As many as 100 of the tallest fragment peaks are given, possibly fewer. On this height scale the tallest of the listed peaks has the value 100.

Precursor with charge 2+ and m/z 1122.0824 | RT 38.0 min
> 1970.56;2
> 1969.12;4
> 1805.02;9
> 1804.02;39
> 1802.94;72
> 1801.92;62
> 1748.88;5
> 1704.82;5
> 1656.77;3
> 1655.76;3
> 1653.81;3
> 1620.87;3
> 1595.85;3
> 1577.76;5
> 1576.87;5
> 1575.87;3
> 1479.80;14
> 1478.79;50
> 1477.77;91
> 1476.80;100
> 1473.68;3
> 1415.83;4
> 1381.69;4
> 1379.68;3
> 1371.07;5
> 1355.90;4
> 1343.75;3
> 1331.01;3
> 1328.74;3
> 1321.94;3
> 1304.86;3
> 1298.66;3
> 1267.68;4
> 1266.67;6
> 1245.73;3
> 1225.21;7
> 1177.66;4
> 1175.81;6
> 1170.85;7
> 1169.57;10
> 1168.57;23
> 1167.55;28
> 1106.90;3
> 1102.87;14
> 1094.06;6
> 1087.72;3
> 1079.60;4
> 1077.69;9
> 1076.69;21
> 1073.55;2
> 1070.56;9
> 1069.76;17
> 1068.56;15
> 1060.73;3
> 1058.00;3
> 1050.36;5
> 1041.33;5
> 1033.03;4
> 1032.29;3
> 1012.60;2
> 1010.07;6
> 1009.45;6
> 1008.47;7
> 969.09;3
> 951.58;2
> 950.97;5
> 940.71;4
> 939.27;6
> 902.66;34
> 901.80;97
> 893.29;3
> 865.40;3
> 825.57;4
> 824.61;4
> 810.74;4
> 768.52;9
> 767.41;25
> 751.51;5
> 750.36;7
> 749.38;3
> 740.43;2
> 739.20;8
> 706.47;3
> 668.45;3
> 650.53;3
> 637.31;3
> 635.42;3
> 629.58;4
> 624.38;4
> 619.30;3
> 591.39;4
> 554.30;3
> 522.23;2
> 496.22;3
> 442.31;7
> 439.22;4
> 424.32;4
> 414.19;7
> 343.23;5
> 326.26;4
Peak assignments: 439.22 [y3 +YEK], 496.22 [y4 +G], 624.38 [y5 +Q], 1068.56 [y9], 1167.55 [y10 +V], 1266.67 [y11 +V], 1379.68 [y12 +L], 1476.80 [y13 +P], 1575.87 [y14 +V], 1704.82 [y15 +E], 1801.92 [y16 +P], 901.80 [y16^2+], 343.23 [b3 +IDN], 442.31 [b4 +V], 668.45 [b6 +PE], 767.41 [b7 +V], 1076.69 [b10 +PLV], 1175.81 [b11 +V], 1304.86 [b12 +E], 326.26 [b3-17], 424.32 [b4-18], 522.23 [b5-17], 749.38 [b7-18], 750.36 [b7-17], 414.19 [a4], 768.52 [b7 iso1], 1077.69 [b10 iso1], 1168.57 [y10 iso1], 1267.68 [y11 iso1], 1477.77 [y13 iso1], 1802.94 [y16 iso1]
Putative peptide: IDNVPEVPLVVEDSIQGYEK
Confidence in the match: 99%
Runners-up: none close
Modified residues: none
Formula: C100H159N23O35
Calculated mass: 2242.1369 Da
Intensity explained: 60%
Bonds covered: 13 of 19
Precursor neutral mass: 2242.150 Da

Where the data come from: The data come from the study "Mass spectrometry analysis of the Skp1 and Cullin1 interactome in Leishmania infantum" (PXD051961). Sample source (organism): Leishmania infantum. Conditions of this sample: material: promastigote cells; genotype: 3xmyc-mCherry::SKP1 tagged; treatment: anti-myc pull-down, bait SKP1; extract: anti-myc immunoprecipitate, on-bead tryptic digest. The protein sample was treated with trypsin for digestion. The fragmentation method was CID, and the measurements were made on LTQ Orbitrap Velos. Fragments were measured at unit resolution, so match them within 0.5 m/z.